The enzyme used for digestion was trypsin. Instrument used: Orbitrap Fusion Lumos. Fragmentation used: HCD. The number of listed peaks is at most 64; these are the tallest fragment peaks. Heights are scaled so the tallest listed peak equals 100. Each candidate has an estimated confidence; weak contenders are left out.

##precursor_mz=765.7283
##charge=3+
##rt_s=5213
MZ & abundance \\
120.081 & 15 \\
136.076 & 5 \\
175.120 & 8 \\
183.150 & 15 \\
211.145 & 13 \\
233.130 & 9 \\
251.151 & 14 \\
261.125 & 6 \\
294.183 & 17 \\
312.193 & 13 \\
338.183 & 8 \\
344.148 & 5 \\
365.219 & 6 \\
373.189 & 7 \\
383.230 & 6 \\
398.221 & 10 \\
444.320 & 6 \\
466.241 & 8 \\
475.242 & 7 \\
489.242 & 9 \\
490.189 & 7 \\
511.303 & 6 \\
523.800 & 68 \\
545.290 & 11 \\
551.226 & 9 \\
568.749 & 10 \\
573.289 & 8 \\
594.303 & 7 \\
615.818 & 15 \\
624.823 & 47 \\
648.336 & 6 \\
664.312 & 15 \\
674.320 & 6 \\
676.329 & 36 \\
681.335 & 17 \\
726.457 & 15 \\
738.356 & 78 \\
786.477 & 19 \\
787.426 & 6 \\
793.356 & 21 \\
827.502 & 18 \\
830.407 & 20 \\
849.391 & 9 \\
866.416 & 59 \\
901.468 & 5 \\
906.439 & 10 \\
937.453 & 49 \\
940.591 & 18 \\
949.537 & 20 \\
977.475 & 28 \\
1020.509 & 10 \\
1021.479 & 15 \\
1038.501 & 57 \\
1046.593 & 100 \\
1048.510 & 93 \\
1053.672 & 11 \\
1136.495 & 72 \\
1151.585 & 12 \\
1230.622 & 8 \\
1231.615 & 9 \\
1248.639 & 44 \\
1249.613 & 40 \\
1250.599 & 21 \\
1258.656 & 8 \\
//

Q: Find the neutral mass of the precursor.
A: (m/z − 1.00728) × 3 = 2294.163 Da.

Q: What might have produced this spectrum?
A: YSHYIEIDDIPYNDIALLK, 99%

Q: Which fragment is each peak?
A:
m/z 136.076: Imm-Y
m/z 344.148: int IDD
m/z 444.320: y4
m/z 523.800: y9 2+
m/z 551.226: b4
m/z 568.749: b9 2+
m/z 664.312: b5
m/z 674.320: int PYNDIA
m/z 786.477: y7
m/z 793.356: b6
m/z 906.439: b7
m/z 949.537: y8
m/z 1046.593: y9
m/z 1136.495: b9
Probable co-eluting peptide: LHFFMPGFAPLTAQGSQQYR (3+), giving y1 175.120, b2 251.151, y2 338.183, b3 398.221, y3 466.241, b4 545.290, y4 594.303, b5 676.329, y5 681.335, y6 738.356, b7 830.407, y7 866.416, y8 937.453, b8 977.475, y9 1038.501, b9 1048.510, y10 1151.585, y11 1248.639, b11 1258.656